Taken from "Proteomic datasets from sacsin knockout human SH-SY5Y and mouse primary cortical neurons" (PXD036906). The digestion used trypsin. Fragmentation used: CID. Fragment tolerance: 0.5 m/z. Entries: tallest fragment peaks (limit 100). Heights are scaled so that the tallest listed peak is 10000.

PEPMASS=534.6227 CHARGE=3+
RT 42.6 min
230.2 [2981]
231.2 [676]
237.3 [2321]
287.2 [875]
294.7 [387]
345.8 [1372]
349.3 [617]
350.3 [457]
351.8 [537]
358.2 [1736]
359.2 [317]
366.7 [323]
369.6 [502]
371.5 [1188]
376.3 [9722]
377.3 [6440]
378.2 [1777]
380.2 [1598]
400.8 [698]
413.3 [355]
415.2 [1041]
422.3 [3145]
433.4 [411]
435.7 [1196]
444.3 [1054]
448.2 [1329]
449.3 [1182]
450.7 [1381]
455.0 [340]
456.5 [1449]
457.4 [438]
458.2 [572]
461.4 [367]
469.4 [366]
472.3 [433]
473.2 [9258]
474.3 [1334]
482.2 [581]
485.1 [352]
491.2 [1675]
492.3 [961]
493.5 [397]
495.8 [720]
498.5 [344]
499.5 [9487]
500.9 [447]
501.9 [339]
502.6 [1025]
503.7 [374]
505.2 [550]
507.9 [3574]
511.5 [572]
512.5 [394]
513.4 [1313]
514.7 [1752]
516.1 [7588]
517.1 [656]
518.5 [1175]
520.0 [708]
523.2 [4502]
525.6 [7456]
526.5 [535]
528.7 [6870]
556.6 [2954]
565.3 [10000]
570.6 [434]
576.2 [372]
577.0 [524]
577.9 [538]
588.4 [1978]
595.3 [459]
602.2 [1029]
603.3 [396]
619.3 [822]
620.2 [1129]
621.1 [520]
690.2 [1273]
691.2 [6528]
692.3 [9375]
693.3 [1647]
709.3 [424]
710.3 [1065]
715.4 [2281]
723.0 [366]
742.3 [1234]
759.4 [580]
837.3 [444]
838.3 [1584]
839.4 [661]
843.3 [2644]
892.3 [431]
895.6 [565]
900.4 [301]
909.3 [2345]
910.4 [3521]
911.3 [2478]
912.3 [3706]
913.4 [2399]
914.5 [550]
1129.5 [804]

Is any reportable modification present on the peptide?
Affirmative: a TMT 6/10/11-plex tag on the N-terminus and a TMT 6/10/11-plex tag on K10.

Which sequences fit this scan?
[TMT6plex]-NEELQGNDPK[TMT6plex]
Conf.: confident, 99%
Close rivals: nothing close

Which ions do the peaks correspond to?
* 237.3 = y(2) 2+ or b(2) 2+
* 358.2 = y(1)-H2O or b(4) 2+
* 376.3 = y(1)
* 380.2 = y(5) 2+
* 422.3 = b(5) 2+
* 444.3 = y(6) 2+
* 450.7 = b(6) 2+
* 473.2 = b(2) or y(2)
* 500.9 = y(7) 2+
* 507.9 = b(7) 2+
* 528.7 = p-H2O 3+
* 565.3 = y(8) 2+ or b(8) 2+
* 588.4 = y(3)
* 602.2 = b(3)
* 603.3 = b(3) iso1
* 715.4 = b(4)
* 759.4 = y(5)
* 843.3 = b(5)
* 900.4 = b(6)
* 1129.5 = b(8) or y(8)

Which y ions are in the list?
y1, y3, y5, y6 and y7.

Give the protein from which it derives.
Zinc finger MYM-type protein 2 (Zmym2, Q9CU65), residues 89 to 98.

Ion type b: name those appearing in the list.
b3, b4, b5, b6 and b7.

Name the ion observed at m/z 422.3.
Assignment for m/z 422.3: b(5) 2+, i.e. the first 5 residues (NEELQ), charge 2+.